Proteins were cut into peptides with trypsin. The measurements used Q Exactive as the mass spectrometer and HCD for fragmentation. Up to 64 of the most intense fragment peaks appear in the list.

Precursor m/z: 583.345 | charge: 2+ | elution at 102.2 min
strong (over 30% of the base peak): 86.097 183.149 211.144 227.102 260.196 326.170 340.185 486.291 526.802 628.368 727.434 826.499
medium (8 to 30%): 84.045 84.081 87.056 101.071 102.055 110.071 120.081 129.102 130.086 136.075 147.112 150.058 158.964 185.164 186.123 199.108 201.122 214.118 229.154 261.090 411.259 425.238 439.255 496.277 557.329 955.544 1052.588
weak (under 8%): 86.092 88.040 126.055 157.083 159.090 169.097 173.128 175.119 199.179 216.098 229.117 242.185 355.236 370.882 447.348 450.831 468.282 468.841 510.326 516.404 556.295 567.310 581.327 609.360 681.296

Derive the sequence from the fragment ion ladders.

The neutral mass is 1164.675 Da for the 2+ precursor at m/z 583.345.

The y-ion series, read from the C-terminus, with a start of 19.018 (water plus a proton):
y1 147.112: +128.094 = K
y2 260.196: +113.084 = L/I
y4 486.291: +226.095 = a gap that could be E + P
y5 557.329: +71.038 = A
y6 628.368: +71.039 = A
y7 727.434: +99.066 = V
y8 826.499: +99.065 = V
y9 955.544: +129.045 = E
y10 1052.588: +97.044 = P
What remains between the final y ion and the whole peptide (MH+)? 113.09 = L/I

b series, read from the N-terminus, beginning at a proton (1.007):
b2 211.144: +210.137 = a gap that could be L/I + P
b3 340.185: +129.041 = E
b4 439.255: +99.070 = V
b6 609.360: +170.105 = a gap that could be A + V, or G + L/I

These singly charged ions give only part of the sequence: LPEVVAA(226.095 Da)LK. Mass does not tell L from I, so L stands for either.

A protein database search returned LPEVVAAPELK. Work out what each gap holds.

The gap of 226.095 is PE, calculated 226.095.
Total: 1164.675 Da calculated, 1164.675 Da from the precursor.

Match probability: 99%
Fragment matches:
| m/z | ion |
|---|---|
| 84.045 | E-H2O immonium |
| 84.081 | K-NH3 immonium |
| 86.097 | L/I immonium |
| 102.055 | E immonium |
| 129.102 | y1-H2O |
| 130.086 | y1-NH3 |
| 147.112 | y1 |
| 169.097 | int(AP) |
| 183.149 | a2 |
| 199.108 | int(PE-CO) |
| 201.122 | int(EV-CO) |
| 211.144 | b2 |
| 227.102 | int(PE) |
| 229.117 | int(EV) |
| 242.185 | y2-H2O |
| 260.196 | y2 |
| 326.170 | int(PEV) |
| 340.185 | b3 |
| 411.259 | a4 |
| 425.238 | int(PEVV) |
| 439.255 | b4 |
| 468.282 | y4-H2O |
| 486.291 | y4 |
| 496.277 | int(PEVVA) |
| 526.802 | y10++ |
| 557.329 | y5 |
| 567.310 | int(PEVVAA) |
| 609.360 | b6 |
| 628.368 | y6 |
| 727.434 | y7 |
| 826.499 | y8 |
| 955.544 | y9 |
| 1052.588 | y10 |